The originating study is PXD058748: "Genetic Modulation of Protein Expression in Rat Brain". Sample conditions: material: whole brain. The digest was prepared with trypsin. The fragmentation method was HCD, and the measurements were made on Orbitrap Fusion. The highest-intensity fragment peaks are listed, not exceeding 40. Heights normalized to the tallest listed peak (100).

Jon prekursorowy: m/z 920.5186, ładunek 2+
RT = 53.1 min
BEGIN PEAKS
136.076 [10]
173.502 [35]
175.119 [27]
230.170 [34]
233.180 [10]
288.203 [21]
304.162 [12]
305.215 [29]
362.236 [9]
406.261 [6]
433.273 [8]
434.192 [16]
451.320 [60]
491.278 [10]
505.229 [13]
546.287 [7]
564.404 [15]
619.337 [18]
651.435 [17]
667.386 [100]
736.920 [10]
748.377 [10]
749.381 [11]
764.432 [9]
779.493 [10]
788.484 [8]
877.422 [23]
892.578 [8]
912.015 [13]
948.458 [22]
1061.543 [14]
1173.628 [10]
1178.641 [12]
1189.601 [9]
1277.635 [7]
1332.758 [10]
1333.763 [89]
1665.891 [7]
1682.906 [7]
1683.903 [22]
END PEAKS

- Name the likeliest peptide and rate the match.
  1) (tmtpro)-GEQEEALQSLK(tmtpro) (confident)

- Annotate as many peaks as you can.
  305.215: cleaved tag | 362.236: b1 | 451.320: y1 | 491.278: b2 | 564.404: y2 | 619.337: b3 | 651.435: y3 | 748.377: b4 | 779.493: y4 | 877.422: b5 | 892.578: y5 | 948.458: b6 | 1061.543: b7 | 1189.601: b8

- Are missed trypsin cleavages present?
  Count: 0.

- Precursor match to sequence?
  The calculated value is m/z 920.5190, and the resulting error is -0.5 ppm.